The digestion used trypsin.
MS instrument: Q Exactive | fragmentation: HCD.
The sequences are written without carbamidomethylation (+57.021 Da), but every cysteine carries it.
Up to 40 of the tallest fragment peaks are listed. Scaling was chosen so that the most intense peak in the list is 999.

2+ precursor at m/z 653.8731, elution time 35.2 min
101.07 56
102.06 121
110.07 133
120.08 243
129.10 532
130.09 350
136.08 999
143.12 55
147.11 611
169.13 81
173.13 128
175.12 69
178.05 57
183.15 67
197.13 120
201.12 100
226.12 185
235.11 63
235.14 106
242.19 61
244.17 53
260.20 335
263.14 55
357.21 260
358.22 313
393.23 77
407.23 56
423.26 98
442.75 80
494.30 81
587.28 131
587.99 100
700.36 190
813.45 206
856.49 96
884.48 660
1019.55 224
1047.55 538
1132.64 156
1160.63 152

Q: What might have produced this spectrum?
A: SERVDLIAYLK
Certainty: firm, 99%

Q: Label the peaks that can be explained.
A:
y1	147.11
y2	260.20
y3	423.26
y4	494.30
b5	587.28
b6	700.36
b7	813.45
b7²⁺	407.23
b8	884.48
b8²⁺	442.75
b9	1047.55
b10	1160.63
y1-H2O	129.10
y1-NH3	130.09
y2-H2O	242.19
a8	856.49
a9	1019.55
a10	1132.64
int(AY)	235.11
immonium E	102.06
immonium Y	136.08